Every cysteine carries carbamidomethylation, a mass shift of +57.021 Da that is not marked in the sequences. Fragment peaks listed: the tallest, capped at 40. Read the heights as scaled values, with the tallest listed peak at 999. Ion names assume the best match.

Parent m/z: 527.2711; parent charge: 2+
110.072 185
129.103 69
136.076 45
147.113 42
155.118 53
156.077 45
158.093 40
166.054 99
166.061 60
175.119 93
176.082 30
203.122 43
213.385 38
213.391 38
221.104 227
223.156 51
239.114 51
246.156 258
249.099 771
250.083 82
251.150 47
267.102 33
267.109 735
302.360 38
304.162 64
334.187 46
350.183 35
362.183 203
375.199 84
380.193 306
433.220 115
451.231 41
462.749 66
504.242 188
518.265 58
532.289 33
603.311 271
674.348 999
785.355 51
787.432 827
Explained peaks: 175.119 = y1 +R, 246.156 = y2 +A, 375.199 = y3 +E, 504.242 = y4 +E, 603.311 = y5 +V, 674.348 = y6 +A, 787.432 = y7 +I, 462.749 = y8++ +H, 267.109 = b2 +EH, 380.193 = b3 +I, 451.231 = b4 +A, 158.093 = y1-NH3, 249.099 = b2-H2O, 362.183 = b3-H2O, 433.220 = b4-H2O, 532.289 = b5-H2O, 239.114 = a2, 518.265 = precursor-H2O++, 223.156 = internal-HI-CO, 251.150 = internal-HI, 110.072 = immonium H
Candidate sequences:
1. EHIAVEEAR (prob. 99%)
Mods: none
Calculated monoisotopic mass: 1052.5251 Da
Precursor mass error: +2.4 ppm
Explained intensity: 83%
Source protein: Small ribosomal subunit protein uS2 (rpsB, Q5ZUS8)
Position in protein: 169-177
Taxon: Legionella pneumophila
Peptide ends: one end was not made by the enzyme
Order not shown by the fragments: none

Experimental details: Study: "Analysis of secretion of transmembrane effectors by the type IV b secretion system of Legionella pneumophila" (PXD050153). The specimen is from Legionella pneumophila. Protein cleavage by trypsin. The spectra come from Q Exactive, and fragmentation was by HCD.